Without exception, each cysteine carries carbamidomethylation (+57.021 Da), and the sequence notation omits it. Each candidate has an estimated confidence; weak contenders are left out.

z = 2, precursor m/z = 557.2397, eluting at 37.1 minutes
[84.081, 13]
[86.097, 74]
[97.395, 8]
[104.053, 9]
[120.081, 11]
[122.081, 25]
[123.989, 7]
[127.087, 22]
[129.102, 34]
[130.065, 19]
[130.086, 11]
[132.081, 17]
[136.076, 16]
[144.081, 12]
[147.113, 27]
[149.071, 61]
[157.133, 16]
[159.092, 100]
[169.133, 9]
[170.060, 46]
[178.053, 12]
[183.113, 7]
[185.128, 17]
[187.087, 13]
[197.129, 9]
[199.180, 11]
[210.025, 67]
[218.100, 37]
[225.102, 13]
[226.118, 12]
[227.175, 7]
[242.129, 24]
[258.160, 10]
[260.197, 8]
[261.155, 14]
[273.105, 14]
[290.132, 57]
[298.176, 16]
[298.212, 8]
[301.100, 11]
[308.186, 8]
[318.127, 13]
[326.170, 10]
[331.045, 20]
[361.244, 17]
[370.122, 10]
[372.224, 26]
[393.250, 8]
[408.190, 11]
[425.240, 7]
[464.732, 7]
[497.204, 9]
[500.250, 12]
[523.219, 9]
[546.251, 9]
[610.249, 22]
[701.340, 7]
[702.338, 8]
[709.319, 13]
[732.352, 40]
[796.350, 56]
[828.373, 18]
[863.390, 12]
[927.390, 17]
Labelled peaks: y(1) 147.113; y(2) 261.155; y(3) 408.190; y(4) 523.219; y(5) 610.249; y(6) 709.319; y(7) 796.350; y(8) 927.390; b(2) 318.127; y(1)-18 129.102; y(1)-17 130.086; y(5)-64 546.251; y(7)-64 732.352; y(8)-64 863.390; a(2) 290.132; imm(K-17) 84.081; imm(M) 104.053; imm(W) 159.092
Leading candidate: WMSVSDM(ox)NK
Match probability: 99%
PTMs: oxidation on M7
Chemical formula: C46H72N12O16S2
Intensity explained: 37%
Bonds covered: 8 of 8
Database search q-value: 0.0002
Protein match: phosphoenolpyruvate carboxykinase (GTP) (PLOB_00004381, A0ABN8QBF0)
Protein's organism: Porites lobata
Observed mass: 1112.465 Da
Order not shown by the fragments: none

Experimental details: The sample derives from Porites lobata. Experimental condition: material: coral fragment; extract: host S9 post-mitochondrial protein fraction, tryptic digest. Proteins were digested with trypsin. Instrument: Q Exactive; fragmentation: HCD.